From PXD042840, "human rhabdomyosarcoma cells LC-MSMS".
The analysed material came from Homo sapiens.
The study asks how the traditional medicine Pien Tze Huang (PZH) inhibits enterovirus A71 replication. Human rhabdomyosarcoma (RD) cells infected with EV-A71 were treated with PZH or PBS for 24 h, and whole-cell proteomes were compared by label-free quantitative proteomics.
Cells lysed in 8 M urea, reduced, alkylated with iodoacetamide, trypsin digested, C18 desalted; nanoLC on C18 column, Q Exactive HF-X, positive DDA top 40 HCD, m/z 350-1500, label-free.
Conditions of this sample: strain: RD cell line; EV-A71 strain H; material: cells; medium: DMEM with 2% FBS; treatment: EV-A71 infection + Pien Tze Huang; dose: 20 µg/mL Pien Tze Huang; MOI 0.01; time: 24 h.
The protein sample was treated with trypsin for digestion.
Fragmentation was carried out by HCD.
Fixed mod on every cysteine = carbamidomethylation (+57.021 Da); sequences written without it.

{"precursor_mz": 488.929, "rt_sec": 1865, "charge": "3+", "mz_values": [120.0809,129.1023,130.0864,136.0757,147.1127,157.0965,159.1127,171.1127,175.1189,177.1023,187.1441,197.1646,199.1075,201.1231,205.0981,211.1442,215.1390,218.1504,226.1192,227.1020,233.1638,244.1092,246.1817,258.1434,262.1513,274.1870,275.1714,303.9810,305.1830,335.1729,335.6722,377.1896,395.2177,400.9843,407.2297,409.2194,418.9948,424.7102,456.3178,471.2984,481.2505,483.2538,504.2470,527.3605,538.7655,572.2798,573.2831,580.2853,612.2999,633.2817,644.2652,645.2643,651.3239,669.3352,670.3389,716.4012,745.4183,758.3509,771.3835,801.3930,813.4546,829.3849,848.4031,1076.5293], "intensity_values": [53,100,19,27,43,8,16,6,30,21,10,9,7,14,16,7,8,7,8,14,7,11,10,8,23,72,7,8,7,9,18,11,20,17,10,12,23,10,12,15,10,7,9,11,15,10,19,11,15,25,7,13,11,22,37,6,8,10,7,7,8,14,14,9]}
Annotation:
120.08: immonium F
175.12: y1
244.11: y4-NH3++
274.19: y2
424.71: y7++
481.25: y8++
483.25: p-NH3+++
504.25: y4
538.77: y9++
612.30: y10++
633.28: y5
848.40: y7
1076.53: y9
Candidates, best first:
1) KLFN[Deamidated]LSKEDDVR (confidence 0.99)
Calculated monoisotopic mass: 1463.7620 Da; Cleavages seen: 8 of 11; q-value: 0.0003; Protein match: Small ribosomal subunit protein eS6 (RPS6, P62753); Protein positions: 143-154; Neutral mass: 1463.765 Da; Residues the ladder does not order: K1-L2, S6-K7